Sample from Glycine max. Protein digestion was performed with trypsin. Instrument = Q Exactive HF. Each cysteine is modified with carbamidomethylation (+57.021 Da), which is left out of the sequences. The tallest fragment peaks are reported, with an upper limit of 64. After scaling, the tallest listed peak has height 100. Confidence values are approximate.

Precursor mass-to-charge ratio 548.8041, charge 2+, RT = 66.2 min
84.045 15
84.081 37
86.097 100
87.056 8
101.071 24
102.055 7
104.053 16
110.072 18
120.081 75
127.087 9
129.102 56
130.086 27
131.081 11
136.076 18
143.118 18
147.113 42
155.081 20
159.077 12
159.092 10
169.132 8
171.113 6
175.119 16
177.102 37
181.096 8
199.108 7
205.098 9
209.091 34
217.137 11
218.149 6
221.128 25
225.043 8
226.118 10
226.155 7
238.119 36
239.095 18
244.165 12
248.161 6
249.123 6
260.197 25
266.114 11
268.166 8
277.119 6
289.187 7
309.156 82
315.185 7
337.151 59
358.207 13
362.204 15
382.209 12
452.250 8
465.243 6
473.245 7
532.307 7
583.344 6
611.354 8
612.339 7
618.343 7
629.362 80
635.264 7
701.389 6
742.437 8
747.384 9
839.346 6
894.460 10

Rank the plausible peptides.
EPGALPGINTK, very high, 99%

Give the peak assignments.
86.097 L/I immonium, 629.362 y6, 337.151 b4-H2O, 129.102 y1-H2O, 147.113 y1, 84.081 K-NH3 immonium, 209.091 b2-H2O, 130.086 y1-NH3, 84.045 E-H2O immonium, 362.204 y3, 382.209 int(PGIN), 266.114 b3-H2O, 226.118 int(PGA), 87.056 N immonium, 611.354 y6-H2O, 268.166 int(LPG), 102.055 a1, 612.339 y6-NH3, 199.108 a2, 315.185 y6++, 532.307 y5, 248.161 y2

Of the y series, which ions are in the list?
y1, y2, y3, y5 and y6.

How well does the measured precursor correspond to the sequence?
m/z calculated: 548.8035. Resulting error: +1.1 ppm.

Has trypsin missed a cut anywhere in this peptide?
Zero.